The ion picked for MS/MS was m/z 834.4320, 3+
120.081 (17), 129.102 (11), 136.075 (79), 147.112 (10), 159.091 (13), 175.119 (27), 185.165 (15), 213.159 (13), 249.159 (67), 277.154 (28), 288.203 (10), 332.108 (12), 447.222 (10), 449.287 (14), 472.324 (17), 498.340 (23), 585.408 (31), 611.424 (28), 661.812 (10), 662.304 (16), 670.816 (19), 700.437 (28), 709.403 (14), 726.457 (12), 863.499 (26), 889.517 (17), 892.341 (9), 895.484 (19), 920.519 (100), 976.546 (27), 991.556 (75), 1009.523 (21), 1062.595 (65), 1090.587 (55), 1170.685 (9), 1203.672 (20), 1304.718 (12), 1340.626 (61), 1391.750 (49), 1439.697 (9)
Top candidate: IVVHPYWNTDDVAAGYDIALLR 0.99
Modified residues: none
Elemental formula: C116H173N29O33
Monoisotopic mass: 2500.2751 Da
Precursor error: -0.4 ppm
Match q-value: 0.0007
Neutral mass: 2500.274 Da
Order not fixed by the main ion series: I1-V2, V3-H4, P5-Y6, T9-D11, A19-L20
Assigned peaks: 920.519 y8, 136.075 imm Y, 991.556 y9, 1062.595 y10, 1340.626 b11, 585.408 y5, 700.437 y6, 175.119 y1, 863.499 y7, 1009.523 b8, 670.816 b11++, 895.484 b7, 472.324 y4, 662.304 b11-NH3++, 185.165 a2, 449.287 b4, 709.403 b6, 213.159 b2, 159.091 imm W, 332.108 int. TDD, 661.812 b11-H2O++, 288.203 y2, 1439.697 b12

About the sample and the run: Proteins were digested with trypsin. Measured on Q Exactive HF (HCD).